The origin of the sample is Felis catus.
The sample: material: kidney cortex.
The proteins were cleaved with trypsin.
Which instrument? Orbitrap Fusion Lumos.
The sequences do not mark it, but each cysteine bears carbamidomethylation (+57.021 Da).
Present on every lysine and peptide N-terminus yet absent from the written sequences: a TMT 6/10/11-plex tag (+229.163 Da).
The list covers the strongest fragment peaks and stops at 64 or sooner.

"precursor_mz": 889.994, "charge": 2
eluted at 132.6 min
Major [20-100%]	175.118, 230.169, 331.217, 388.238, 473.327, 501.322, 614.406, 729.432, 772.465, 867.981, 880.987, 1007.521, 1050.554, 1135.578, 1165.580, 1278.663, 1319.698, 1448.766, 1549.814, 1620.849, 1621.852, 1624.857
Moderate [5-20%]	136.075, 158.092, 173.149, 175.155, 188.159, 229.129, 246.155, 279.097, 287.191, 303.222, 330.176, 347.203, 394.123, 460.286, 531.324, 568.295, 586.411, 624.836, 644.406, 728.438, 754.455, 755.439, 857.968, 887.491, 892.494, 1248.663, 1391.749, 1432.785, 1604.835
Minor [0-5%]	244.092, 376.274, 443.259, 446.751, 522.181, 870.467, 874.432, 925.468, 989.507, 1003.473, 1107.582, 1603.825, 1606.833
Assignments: 175.118 -> y(1) +R, 246.155 -> y(2) +A, 347.203 -> y(3) +T, 460.286 -> y(4) +L, 531.324 -> y(5) +A, 644.406 -> y(6) +L, 772.465 -> y(7) +Q, 887.491 -> y(8) +D, 1050.554 -> y(9) +Y, 1165.580 -> y(10) +D, 1278.663 -> y(11) +I, 1391.749 -> y(12) +L, 1448.766 -> y(13) +G, 331.217 -> b(1) +T, 388.238 -> b(2) +G, 501.322 -> b(3) +L, 614.406 -> b(4) +I, 729.432 -> b(5) +D, 892.494 -> b(6) +Y, 1007.521 -> b(7) +D, 1135.578 -> b(8) +Q, 1248.663 -> b(9) +L, 1319.698 -> b(10) +A, 1432.785 -> b(11) +L, 158.092 -> y(1)-NH3, 229.129 -> y(2)-NH3, 330.176 -> y(3)-NH3, 443.259 -> y(4)-NH3, 754.455 -> y(7)-H2O, 755.439 -> y(7)-NH3, 870.467 -> y(8)-NH3, 989.507 -> b(7)-H2O, 303.222 -> a(1), 473.327 -> a(3), 586.411 -> a(4), 1107.582 -> a(8), 880.987 -> precursor-H2O 2+, 244.092 -> internal DQ, 279.097 -> internal DY, 394.123 -> internal DYD, 522.181 -> internal DYDQ, 136.075 -> imm Y, 230.169 -> cleaved tag
Putative peptide: TGLIDYDQLALTAR [confident]
Source protein: Serine hydroxymethyltransferase (SHMT2, A0ABI7YGU1); Residues: 529-542; Protein's organism: Felis catus